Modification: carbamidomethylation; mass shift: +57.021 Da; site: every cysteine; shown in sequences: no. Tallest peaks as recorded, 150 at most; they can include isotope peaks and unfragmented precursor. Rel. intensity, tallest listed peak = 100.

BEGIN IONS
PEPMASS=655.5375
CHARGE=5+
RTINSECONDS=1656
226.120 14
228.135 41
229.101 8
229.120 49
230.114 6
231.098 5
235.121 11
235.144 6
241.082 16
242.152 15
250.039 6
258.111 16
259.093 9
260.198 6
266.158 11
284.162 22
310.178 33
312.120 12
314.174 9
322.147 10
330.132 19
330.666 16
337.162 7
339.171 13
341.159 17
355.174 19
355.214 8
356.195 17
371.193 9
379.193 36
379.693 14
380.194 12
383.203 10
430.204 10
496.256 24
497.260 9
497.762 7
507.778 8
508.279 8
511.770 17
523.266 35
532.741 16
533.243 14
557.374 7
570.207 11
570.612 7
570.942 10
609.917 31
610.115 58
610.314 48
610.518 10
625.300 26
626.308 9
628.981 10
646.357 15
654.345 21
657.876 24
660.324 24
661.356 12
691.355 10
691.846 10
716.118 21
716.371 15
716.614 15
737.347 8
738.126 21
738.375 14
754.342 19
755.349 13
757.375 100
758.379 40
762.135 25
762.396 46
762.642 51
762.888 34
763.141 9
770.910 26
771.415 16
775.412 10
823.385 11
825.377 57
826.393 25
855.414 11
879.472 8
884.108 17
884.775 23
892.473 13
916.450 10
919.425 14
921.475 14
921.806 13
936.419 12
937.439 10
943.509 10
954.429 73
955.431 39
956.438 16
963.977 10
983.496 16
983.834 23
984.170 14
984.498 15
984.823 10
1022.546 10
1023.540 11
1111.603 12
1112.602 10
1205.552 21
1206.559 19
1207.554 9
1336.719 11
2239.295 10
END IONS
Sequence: VEPSVLQVNRDVLDEESRADHKPHFNSR
Match confidence: 90%
Mods: none
Elemental formula: C139H221N45O47
Matched intensity: 32%
Backbone bonds with an ion: 9 of 27
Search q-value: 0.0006
Protein match: Sorting nexin-16 (Snx16, Q8C080)
Precursor neutral mass: 3272.651 Da
Annotation:
757.375,y(6)
610.115,y(26)^5+ 13C
229.120,b(2)
610.314,y(26)^5+ 13C2
758.379,y(6) 13C
379.193,y(6)^2+
523.266,y(4)
609.917,y(26)^5+
660.324,y(5)
983.834,y(25)^3+ 13C
284.162,internal PSV
511.770,y(8)^2+
330.666,y(5)^2+
983.496,y(25)^3+
984.498,y(25)^3+ 13C3
921.475,y(23)^3+
379.693,y(6)^2+ 13C
984.170,y(25)^3+ 13C2
921.806,y(23)^3+ 13C
380.194,y(6)^2+ 13C2
1336.719,b(12)
855.414,y(14)^2+
610.518,y(26)^5+ 13C3
570.942,y(14)^3+ 13C
430.204,internal SRAD
570.612,y(14)^3+

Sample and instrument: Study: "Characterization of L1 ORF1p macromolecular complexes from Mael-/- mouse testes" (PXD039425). Biological source: Mus musculus. The sample: strain: C57BL/6; material: testis extract; genotype: Mael knockout; time: 3 months of age; treatment: anti-ORF1p immunoprecipitation; rnase treatment: none. Proteins were digested with trypsin. Tandem mass spectra were obtained on Q Exactive by means of HCD fragmentation.